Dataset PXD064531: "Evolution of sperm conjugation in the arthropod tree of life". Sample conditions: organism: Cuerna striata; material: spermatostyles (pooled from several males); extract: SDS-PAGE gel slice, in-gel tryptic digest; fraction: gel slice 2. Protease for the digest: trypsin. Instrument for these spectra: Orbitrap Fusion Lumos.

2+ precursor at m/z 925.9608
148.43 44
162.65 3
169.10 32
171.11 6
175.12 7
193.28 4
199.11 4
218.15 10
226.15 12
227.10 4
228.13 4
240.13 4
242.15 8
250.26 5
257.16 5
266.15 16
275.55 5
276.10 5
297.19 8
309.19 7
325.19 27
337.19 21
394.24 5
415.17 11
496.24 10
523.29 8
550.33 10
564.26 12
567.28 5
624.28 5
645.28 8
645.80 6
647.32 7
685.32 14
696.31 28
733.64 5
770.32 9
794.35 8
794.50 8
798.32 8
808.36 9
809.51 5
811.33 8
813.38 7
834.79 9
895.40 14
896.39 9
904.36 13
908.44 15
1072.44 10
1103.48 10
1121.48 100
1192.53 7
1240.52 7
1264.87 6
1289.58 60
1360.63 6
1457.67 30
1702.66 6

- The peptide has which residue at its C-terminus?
  Lysine, i.e. K.

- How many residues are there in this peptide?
  It contains 19 residues.

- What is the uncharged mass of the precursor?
  1849.907 Da, the result of (m/z minus 1.00728) times 2.

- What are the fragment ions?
  - y2, 218.15
- y6, 564.26
- y8, 794.35
- y9, 895.40
- y11, 1121.48
- y12, 1192.53
- y13, 1289.58
- y14, 1360.63
- y15, 1457.67
- y17^2, 813.38
- b2, 226.15
- b4, 394.24
- y11-18, 1103.48
- int APA, 240.13
- int PAP, 266.15
- int KPA, 297.19
- int PAPA, 337.19

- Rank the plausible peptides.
  PKPAPAPAPETTESSGDAK
Match confidence: 99%

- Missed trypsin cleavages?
  Missed sites: 0.

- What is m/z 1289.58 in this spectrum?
  m/z 1289.58 is due to y13, that is, the last 13 residues (PAPETTESSGDAK), charge 1+.